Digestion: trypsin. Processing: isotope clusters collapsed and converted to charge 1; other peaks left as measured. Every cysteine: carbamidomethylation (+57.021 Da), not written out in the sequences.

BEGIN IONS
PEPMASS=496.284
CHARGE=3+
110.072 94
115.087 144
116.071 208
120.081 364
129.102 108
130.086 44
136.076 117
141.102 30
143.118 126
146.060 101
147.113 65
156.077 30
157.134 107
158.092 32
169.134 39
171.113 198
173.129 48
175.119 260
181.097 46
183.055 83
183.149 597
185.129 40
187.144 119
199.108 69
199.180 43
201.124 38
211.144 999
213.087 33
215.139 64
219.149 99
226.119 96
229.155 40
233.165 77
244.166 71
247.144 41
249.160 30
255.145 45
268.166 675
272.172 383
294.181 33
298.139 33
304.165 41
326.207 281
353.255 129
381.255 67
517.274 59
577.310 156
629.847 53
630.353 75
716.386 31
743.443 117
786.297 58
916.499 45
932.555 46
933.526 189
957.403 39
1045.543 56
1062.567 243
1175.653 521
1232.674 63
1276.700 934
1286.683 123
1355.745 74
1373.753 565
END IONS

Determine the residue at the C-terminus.
R (arginine).

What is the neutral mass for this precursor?
1485.830 Da, where the mass equals 3 times (m/z − 1.00728).

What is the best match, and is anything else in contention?
  LPTLESLRPGFTR (prob. 0.99)

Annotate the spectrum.
b2 (211.144) | y11 (1276.700) | a2 (183.149) | y12 (1373.753) | y10 (1175.653) | immonium F (120.081) | y1 (175.119) | y9 (1062.567) | int PT-CO (171.113) | y8 (933.526) | y5 (577.310) | int TL-CO (187.144) | y11-H2O^2+i (630.353) | y12-H2O (1355.745) | int PT (199.108) | int TL (215.139) | y9-NH3 (1045.543) | y11-H2O^2 (629.847) | int SL-CO (173.129) | int PT-H2O (181.097) | y8-NH3 (916.499) | int SL (201.124) | b3-H2O (294.181) | y1-NH3 (158.092) | y6-NH3 (716.386)

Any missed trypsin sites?
There are none.

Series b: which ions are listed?
b2.